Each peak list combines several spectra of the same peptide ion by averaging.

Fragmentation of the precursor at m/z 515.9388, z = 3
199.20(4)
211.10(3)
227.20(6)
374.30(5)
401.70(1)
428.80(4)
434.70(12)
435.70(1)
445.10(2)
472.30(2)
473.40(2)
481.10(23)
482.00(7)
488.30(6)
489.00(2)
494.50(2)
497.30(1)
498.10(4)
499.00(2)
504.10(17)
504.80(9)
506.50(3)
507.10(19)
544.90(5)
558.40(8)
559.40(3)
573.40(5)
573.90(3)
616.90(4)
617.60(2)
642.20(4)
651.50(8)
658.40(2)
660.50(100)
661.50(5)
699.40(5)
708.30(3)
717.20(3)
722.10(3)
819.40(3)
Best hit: LLSSGISQDHSVFR
P(correct): 99%
Elemental formula: C67H108N20O22
Monoisotopic mass: 1544.7947 Da
Explained intensity: 51%
Annotated peaks:
m/z 211.10: y3^2 +VFR
m/z 488.30: y8^2
m/z 544.90: y9^2 +I
m/z 573.40: y10^2 +G
m/z 616.90: y11^2 +S
m/z 660.50: y12^2 +S
m/z 227.20: b2 +LL
m/z 658.40: b7
m/z 651.50: y12-H2O^2
m/z 434.70: y12-H2O^3
m/z 199.20: a2

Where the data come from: Species: Schizosaccharomyces pombe. Fragmentation by CID. Fragment masses are of low resolution, good to about 0.5 m/z.